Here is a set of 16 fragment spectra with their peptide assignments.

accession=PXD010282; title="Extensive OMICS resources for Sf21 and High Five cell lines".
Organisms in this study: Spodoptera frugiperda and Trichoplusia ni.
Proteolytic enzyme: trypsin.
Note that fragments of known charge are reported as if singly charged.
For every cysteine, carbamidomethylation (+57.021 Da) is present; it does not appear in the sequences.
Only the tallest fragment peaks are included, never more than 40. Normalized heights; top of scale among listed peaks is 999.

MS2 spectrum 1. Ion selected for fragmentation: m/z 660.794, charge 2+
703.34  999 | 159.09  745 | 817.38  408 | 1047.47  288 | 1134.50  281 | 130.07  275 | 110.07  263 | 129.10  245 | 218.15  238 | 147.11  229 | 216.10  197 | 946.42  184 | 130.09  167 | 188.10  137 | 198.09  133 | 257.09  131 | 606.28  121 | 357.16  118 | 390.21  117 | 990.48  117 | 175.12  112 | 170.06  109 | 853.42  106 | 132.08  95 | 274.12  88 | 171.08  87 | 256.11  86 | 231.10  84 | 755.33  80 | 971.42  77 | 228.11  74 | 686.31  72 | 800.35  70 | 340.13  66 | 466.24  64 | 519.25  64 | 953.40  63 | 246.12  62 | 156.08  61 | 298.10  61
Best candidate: WSTENPSEQSR (prob. 0.99)
Calculated mass: 1319.5742 Da; Cleavages seen: 9 of 10; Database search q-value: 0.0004; Residues whose order the peaks leave open: Q9-S10
Labelled peaks: 703.34 -> y6, 159.09 -> Imm-W, 817.38 -> y7, 1047.47 -> y9, 1134.50 -> y10, 216.10 -> internal QS, 946.42 -> y8, 188.10 -> internal QS-28, 198.09 -> internal QS-18, 606.28 -> y5, 357.16 -> b3-18, 390.21 -> y3, 175.12 -> y1, 274.12 -> b2, 256.11 -> b2-18, 231.10 -> internal TE, 686.31 -> y6-17, 800.35 -> y7-17, 519.25 -> y4, 246.12 -> a2

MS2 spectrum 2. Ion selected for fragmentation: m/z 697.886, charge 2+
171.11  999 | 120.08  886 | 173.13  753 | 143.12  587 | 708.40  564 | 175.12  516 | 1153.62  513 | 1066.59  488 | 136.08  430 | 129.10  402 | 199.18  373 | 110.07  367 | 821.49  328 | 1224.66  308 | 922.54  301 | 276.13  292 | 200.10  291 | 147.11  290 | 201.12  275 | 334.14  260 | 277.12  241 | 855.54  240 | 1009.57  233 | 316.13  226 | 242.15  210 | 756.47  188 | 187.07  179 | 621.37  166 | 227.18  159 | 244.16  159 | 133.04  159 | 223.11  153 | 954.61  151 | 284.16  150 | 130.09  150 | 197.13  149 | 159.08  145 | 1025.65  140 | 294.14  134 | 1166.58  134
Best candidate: VAASGSTLSSFVIR (prob. 0.99)
Calculated mass: 1393.7565 Da; Cleavages seen: 9 of 13; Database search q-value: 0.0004; Residues whose order the peaks leave open: V1-A2, S10-I13
Labelled peaks: 171.11 -> b2, 120.08 -> Imm-F, 173.13 -> internal LS-28, 143.12 -> a2, 708.40 -> y6, 175.12 -> y1, 1153.62 -> y11, 1066.59 -> y10, 821.49 -> y7, 1224.66 -> y12, 922.54 -> y8, 201.12 -> internal LS, 1009.57 -> y9, 242.15 -> b3, 621.37 -> y5, 159.08 -> internal AS

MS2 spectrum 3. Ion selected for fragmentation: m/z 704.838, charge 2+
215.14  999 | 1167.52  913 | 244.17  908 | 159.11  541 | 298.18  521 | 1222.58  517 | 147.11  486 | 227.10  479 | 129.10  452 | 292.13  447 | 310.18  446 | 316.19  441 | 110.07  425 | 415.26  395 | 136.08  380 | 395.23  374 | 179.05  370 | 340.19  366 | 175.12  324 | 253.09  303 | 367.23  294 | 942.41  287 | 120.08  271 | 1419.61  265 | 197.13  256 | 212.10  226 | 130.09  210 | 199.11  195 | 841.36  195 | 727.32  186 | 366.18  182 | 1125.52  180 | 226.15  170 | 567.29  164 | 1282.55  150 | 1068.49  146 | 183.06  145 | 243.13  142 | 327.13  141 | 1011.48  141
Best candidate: SVPNDNFYEVPK (prob. 0.90)
Calculated mass: 1407.6670 Da; Cleavages seen: 5 of 11; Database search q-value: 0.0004; Residues whose order the peaks leave open: S1-V2, D5-V10
Labelled peaks: 244.17 -> y2, 159.11 -> a2, 1222.58 -> y10, 147.11 -> y1, 129.10 -> y1-18, 136.08 -> Imm-Y, 120.08 -> Imm-F, 130.09 -> y1-17, 1125.52 -> y9, 226.15 -> y2-18, 327.13 -> internal PND, 1011.48 -> y8

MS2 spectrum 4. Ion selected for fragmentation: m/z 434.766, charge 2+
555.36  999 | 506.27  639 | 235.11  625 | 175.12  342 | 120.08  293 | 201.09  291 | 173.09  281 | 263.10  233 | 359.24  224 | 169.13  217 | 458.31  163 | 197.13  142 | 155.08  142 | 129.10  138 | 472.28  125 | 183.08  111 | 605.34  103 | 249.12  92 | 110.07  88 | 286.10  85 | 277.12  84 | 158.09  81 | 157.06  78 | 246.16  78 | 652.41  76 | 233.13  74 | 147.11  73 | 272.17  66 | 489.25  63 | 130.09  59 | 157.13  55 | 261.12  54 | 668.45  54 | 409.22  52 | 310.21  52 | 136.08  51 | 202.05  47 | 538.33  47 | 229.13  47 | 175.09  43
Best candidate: EALPVLAR (prob. 0.99)
Calculated mass: 867.5178 Da; Cleavages seen: 6 of 7; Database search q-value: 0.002; Residues whose order the peaks leave open: E1-A2
Labelled peaks: 555.36 -> y5, 175.12 -> y1, 201.09 -> b2, 173.09 -> a2, 359.24 -> y3, 169.13 -> internal PV-28, 458.31 -> y4, 197.13 -> internal PV, 183.08 -> b2-18, 158.09 -> y1-17, 246.16 -> y2, 668.45 -> y6, 310.21 -> internal LPV, 538.33 -> y5-17, 229.13 -> y2-17

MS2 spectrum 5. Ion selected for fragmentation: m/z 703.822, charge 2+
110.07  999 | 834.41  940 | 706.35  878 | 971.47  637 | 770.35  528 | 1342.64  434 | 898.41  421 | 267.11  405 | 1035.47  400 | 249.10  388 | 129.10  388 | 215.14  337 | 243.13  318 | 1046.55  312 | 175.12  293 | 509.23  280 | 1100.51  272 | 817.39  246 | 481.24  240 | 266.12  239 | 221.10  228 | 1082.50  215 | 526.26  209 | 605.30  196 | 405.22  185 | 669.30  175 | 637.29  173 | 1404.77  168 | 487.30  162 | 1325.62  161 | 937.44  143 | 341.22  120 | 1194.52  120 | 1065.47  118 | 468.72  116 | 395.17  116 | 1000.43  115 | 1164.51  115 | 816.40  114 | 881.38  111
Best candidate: LEEHQTAEM[+15.9949]FR (prob. 0.99)
Calculated mass: 1405.6296 Da; Cleavages seen: 6 of 10; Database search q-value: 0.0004; Residues whose order the peaks leave open: L1-E2, A7-F10
Labelled peaks: 110.07 -> Imm-H, 834.41 -> y7-64, 706.35 -> y6-64, 971.47 -> y8-64, 770.35 -> y6, 898.41 -> y7, 1035.47 -> y8, 215.14 -> a2, 243.13 -> b2, 175.12 -> y1, 509.23 -> b4, 1100.51 -> y9-64, 481.24 -> a4, 605.30 -> y5-64, 405.22 -> y3-64, 669.30 -> y5, 637.29 -> b5, 395.17 -> internal EHQ, 1164.51 -> y9, 881.38 -> y7-17

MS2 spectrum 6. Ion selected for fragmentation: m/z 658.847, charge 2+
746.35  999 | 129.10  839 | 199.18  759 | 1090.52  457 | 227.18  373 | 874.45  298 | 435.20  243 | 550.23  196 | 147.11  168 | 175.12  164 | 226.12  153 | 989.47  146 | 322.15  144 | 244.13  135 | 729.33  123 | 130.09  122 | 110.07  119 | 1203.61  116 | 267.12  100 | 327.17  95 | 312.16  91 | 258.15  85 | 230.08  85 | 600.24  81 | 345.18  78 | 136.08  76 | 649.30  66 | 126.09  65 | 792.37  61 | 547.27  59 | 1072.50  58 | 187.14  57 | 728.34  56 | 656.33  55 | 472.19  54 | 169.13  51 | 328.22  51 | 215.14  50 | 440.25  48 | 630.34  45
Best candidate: LLTDKPVDCQK (prob. 0.99)
Calculated mass: 1315.6806 Da; Cleavages seen: 9 of 10; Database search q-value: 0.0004; Residues whose order the peaks leave open: C9-Q10
Labelled peaks: 746.35 -> y6, 129.10 -> y1-18, 199.18 -> a2, 1090.52 -> y9, 227.18 -> b2, 874.45 -> y7, 435.20 -> y3, 550.23 -> y4, 147.11 -> y1, 989.47 -> y8, 244.13 -> internal DK, 729.33 -> y6-17, 130.09 -> y1-17, 1203.61 -> y10, 327.17 -> internal TDK-18, 312.16 -> internal PVD, 345.18 -> internal TDK, 649.30 -> y5, 187.14 -> internal LT-28, 728.34 -> y6-18, 472.19 -> internal PVDC, 328.22 -> b3, 215.14 -> internal LT, 440.25 -> internal DKPV

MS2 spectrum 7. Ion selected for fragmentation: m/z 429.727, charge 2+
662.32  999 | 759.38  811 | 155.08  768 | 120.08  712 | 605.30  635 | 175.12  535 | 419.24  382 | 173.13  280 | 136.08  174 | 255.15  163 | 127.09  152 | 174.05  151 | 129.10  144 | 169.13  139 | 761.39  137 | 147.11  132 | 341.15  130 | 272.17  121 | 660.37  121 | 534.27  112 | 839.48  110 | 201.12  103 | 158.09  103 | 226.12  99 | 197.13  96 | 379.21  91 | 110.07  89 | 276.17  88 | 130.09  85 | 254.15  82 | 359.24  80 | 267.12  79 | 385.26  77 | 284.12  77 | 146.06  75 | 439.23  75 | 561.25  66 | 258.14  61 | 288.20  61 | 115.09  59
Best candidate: VPGADFPR (prob. 0.99)
Calculated mass: 857.4396 Da; Cleavages seen: 7 of 7; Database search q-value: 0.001; Residues whose order the peaks leave open: none
Labelled peaks: 662.32 -> y6, 759.38 -> y7, 155.08 -> internal PG, 120.08 -> Imm-F, 605.30 -> y5, 175.12 -> y1, 419.24 -> y3, 255.15 -> y2-17, 127.09 -> internal PG-28, 169.13 -> a2, 341.15 -> internal PGAD, 272.17 -> y2, 534.27 -> y4, 158.09 -> y1-17, 226.12 -> internal PGA, 197.13 -> b2, 254.15 -> b3

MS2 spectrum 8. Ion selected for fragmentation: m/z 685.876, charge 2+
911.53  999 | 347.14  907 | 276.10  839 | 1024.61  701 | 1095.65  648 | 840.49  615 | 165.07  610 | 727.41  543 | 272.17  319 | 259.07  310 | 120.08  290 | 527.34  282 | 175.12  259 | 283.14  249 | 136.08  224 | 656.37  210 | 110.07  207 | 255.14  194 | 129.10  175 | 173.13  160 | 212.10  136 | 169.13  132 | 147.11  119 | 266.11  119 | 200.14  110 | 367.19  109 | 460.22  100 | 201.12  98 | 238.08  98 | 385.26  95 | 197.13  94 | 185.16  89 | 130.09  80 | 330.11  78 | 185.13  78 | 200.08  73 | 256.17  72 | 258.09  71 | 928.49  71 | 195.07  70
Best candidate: M[+15.9949]QALALAEAALPR (prob. 0.99)
Calculated mass: 1369.7388 Da; Cleavages seen: 9 of 12; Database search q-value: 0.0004; Residues whose order the peaks leave open: M1-Q2, E8-A10
Labelled peaks: 911.53 -> y9, 347.14 -> b3, 276.10 -> b2, 1024.61 -> y10, 1095.65 -> y11, 840.49 -> y8, 727.41 -> y7, 272.17 -> y2, 259.07 -> b2-17, 175.12 -> y1, 283.14 -> b3-64, 656.37 -> y6, 255.14 -> y2-17, 212.10 -> b2-64, 460.22 -> b4, 385.26 -> y3, 330.11 -> b3-17, 185.13 -> internal AL, 256.17 -> internal ALA, 258.09 -> b2-18

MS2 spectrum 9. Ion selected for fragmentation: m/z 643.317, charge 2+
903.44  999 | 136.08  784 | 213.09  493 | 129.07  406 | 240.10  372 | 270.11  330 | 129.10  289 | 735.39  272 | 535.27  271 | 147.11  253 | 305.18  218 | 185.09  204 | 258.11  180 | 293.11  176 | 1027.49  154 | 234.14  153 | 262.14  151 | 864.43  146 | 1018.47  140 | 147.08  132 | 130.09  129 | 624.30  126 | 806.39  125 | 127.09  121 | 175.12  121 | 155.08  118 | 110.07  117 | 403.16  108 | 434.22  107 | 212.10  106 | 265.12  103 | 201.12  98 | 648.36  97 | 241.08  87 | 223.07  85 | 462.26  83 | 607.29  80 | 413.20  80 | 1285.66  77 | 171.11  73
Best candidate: LGPDPSQETVDK (prob. 0.99)
Calculated mass: 1284.6198 Da; Cleavages seen: 7 of 11; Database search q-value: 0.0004; Taxon: Spodoptera frugiperda; Residues whose order the peaks leave open: L1-G2, S6-E8, T9-V10
Labelled peaks: 903.44 -> y8, 270.11 -> internal GPD, 129.10 -> y1-18, 147.11 -> y1, 262.14 -> y2, 1018.47 -> y9, 130.09 -> y1-17, 806.39 -> y7, 462.26 -> y4, 171.11 -> b2

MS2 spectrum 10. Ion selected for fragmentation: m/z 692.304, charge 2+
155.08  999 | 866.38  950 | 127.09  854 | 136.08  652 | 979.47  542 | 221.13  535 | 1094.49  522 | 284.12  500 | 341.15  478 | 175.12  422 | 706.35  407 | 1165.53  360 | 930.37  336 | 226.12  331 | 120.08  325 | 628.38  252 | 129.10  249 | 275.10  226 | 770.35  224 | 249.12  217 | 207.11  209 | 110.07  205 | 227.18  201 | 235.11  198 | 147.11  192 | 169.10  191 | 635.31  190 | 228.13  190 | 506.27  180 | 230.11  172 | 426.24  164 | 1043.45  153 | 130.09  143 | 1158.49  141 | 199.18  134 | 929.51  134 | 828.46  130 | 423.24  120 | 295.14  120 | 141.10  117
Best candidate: GPADLCAEM[+15.9949]FTR (prob. 0.99)
Calculated mass: 1382.5959 Da; Cleavages seen: 7 of 11; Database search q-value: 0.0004; Residues whose order the peaks leave open: G1-P2, A7-M9, F10-T11
Labelled peaks: 155.08 -> b2, 866.38 -> y7-64, 127.09 -> a2, 979.47 -> y8-64, 1094.49 -> y9-64, 284.12 -> internal PAD, 341.15 -> b4, 175.12 -> y1, 706.35 -> y6-64, 1165.53 -> y10-64, 930.37 -> y7, 226.12 -> b3, 120.08 -> Imm-F, 770.35 -> y6, 635.31 -> y5-64, 506.27 -> y4-64, 1158.49 -> y9, 423.24 -> y3

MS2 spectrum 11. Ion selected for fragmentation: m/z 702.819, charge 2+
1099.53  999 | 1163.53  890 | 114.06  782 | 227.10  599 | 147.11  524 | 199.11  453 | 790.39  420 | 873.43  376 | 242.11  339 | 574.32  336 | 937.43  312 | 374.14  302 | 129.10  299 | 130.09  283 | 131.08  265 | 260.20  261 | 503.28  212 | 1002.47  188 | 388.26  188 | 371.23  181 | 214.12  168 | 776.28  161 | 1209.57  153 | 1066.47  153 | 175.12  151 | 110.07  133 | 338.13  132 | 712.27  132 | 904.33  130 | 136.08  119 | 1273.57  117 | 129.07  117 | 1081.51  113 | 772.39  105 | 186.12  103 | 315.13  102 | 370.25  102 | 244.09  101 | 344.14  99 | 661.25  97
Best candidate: [+42.0106]-AQPEM[+15.9949]SEADQIK (prob. 0.99)
Calculated mass: 1403.6239 Da; Cleavages seen: 10 of 11; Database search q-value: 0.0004; Taxon: Spodoptera frugiperda; Residues whose order the peaks leave open: S6-E7
Labelled peaks: 1099.53 -> y10-64, 1163.53 -> y10, 114.06 -> b1, 227.10 -> internal PE, 147.11 -> y1, 199.11 -> internal PE-28, 790.39 -> y7, 873.43 -> y8-64, 242.11 -> b2, 574.32 -> y5, 937.43 -> y8, 374.14 -> internal PEM[+15.9949], 129.10 -> y1-18, 130.09 -> y1-17, 260.20 -> y2, 503.28 -> y4, 1002.47 -> y9-64, 388.26 -> y3, 371.23 -> y3-17, 214.12 -> a2, 1066.47 -> y9, 1273.57 -> y11-18, 772.39 -> y7-18, 315.13 -> internal ADQ, 370.25 -> y3-18, 244.09 -> internal DQ, 661.25 -> internal PEM[+15.9949]SEA

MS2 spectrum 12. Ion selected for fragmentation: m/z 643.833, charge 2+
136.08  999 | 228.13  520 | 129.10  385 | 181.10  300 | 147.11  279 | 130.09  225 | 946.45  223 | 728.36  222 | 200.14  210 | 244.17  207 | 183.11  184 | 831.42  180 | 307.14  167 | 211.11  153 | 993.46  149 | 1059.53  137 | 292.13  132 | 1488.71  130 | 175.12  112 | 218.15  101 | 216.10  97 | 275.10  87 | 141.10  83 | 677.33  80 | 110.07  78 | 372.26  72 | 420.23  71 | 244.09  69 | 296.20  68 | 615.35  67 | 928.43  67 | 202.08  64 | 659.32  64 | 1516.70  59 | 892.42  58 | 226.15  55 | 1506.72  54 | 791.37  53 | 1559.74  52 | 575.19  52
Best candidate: LNLDTDNEKPK (prob. 0.99)
Calculated mass: 1285.6514 Da; Cleavages seen: 7 of 10; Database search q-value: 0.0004; Taxon: Spodoptera frugiperda; Residues whose order the peaks leave open: L1-N2, T5-D6, N7-E8
Labelled peaks: 228.13 -> b2, 129.10 -> y1-18, 147.11 -> y1, 130.09 -> y1-17, 946.45 -> y8, 200.14 -> a2, 244.17 -> y2, 831.42 -> y7, 211.11 -> b2-17, 1059.53 -> y9, 372.26 -> y3, 615.35 -> y5, 928.43 -> y8-18, 226.15 -> y2-18

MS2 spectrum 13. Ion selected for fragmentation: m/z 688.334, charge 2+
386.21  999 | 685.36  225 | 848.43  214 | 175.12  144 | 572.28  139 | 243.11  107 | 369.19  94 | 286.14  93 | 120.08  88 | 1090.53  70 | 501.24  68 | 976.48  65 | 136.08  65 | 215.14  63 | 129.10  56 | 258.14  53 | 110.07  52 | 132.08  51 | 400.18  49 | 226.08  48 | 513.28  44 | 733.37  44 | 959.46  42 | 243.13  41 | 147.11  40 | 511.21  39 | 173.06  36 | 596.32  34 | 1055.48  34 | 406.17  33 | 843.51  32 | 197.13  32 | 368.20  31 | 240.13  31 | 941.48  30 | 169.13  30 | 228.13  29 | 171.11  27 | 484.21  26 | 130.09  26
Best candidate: DGLNQYLADPNR (prob. 0.99)
Calculated mass: 1374.6528 Da; Cleavages seen: 9 of 11; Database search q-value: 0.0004; Residues whose order the peaks leave open: D1-G2, P10-N11
Labelled peaks: 386.21 -> y3, 685.36 -> y6, 848.43 -> y7, 175.12 -> y1, 572.28 -> y5, 243.11 -> internal NQ, 369.19 -> y3-17, 286.14 -> b3, 1090.53 -> y9, 501.24 -> y4, 976.48 -> y8, 136.08 -> Imm-Y, 258.14 -> a3, 400.18 -> b4, 959.46 -> y8-17, 511.21 -> b5-17, 173.06 -> b2, 406.17 -> internal NQY, 368.20 -> y3-18, 228.13 -> internal LN, 171.11 -> internal GL, 484.21 -> y4-17

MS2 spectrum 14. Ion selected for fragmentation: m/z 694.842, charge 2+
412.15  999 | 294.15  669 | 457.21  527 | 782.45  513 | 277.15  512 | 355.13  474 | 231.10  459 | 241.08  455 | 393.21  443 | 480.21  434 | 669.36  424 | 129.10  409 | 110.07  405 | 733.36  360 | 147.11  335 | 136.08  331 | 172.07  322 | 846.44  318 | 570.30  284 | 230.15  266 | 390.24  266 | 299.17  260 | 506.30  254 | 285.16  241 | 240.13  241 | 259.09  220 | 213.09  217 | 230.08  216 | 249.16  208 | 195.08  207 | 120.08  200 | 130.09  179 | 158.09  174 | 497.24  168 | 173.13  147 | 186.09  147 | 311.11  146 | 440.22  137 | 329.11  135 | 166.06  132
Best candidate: EENGIIYLYM[+15.9949]K (prob. 0.99)
Calculated mass: 1387.6694 Da; Cleavages seen: 7 of 10; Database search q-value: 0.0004; Residues whose order the peaks leave open: N3-I5
Labelled peaks: 412.15 -> b4-18, 294.15 -> y2, 457.21 -> y3, 782.45 -> y6-64, 277.15 -> internal IY, 355.13 -> b3-18, 231.10 -> a2, 241.08 -> b2-18, 393.21 -> y3-64, 669.36 -> y5-64, 129.10 -> y1-18, 733.36 -> y5, 147.11 -> y1, 136.08 -> Imm-Y, 172.07 -> internal NG, 846.44 -> y6, 570.30 -> y4, 230.15 -> y2-64, 390.24 -> internal IIY, 506.30 -> y4-64, 285.16 -> internal NGI, 259.09 -> b2, 249.16 -> internal IY-28, 130.09 -> y1-17, 311.11 -> internal YM[+15.9949], 440.22 -> internal YLY

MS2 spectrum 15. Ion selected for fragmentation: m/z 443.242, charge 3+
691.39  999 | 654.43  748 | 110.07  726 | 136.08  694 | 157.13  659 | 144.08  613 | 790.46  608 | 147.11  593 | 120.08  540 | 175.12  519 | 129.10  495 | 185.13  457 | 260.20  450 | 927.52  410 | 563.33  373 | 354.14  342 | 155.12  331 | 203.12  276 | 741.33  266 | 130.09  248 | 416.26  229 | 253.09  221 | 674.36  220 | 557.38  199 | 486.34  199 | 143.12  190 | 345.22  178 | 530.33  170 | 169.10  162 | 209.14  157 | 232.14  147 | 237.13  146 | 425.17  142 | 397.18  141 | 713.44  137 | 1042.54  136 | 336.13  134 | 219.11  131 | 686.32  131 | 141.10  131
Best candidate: LATDHVQFALGR (prob. 0.99)
Calculated mass: 1326.7044 Da; Cleavages seen: 10 of 11; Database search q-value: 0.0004; Residues whose order the peaks leave open: L1-A2
Labelled peaks: 691.39 -> y6, 110.07 -> Imm-H, 157.13 -> a2, 790.46 -> y7, 120.08 -> Imm-F, 175.12 -> y1, 185.13 -> b2, 927.52 -> y8, 563.33 -> y5, 354.14 -> internal TDH, 416.26 -> y4, 253.09 -> internal DH, 674.36 -> y6-17, 345.22 -> y3, 209.14 -> internal HV-28, 232.14 -> y2, 237.13 -> internal HV, 425.17 -> internal ATDH, 1042.54 -> y9, 336.13 -> internal TDH-18, 219.11 -> internal FA

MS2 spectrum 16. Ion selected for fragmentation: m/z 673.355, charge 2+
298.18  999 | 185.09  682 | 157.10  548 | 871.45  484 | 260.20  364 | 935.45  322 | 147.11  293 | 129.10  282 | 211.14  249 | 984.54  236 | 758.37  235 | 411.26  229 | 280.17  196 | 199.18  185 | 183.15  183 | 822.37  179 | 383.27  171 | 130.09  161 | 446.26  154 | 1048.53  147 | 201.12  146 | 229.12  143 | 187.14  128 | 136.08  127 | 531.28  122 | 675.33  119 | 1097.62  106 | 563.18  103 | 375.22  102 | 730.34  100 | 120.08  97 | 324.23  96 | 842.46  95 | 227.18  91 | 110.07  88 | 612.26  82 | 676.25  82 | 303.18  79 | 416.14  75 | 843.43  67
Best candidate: SPLIIM[+15.9949]NDADLK (prob. 0.99)
Calculated mass: 1344.6959 Da; Cleavages seen: 9 of 11; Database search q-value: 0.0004; Residues whose order the peaks leave open: S1-P2, N7-D8
Labelled peaks: 298.18 -> b3, 185.09 -> b2, 157.10 -> a2, 871.45 -> y8-64, 260.20 -> y2, 935.45 -> y8, 147.11 -> y1, 129.10 -> y1-18, 211.14 -> internal PL, 984.54 -> y9-64, 758.37 -> y7-64, 411.26 -> b4, 280.17 -> b3-18, 199.18 -> internal LI-28, 183.15 -> internal PL-28, 822.37 -> y7, 383.27 -> a4, 130.09 -> y1-17, 446.26 -> y4, 1048.53 -> y9, 201.12 -> internal DL-28, 229.12 -> internal DL, 675.33 -> y6, 1097.62 -> y10-64, 375.22 -> y3, 324.23 -> internal PLI, 227.18 -> internal LI, 416.14 -> internal NDAD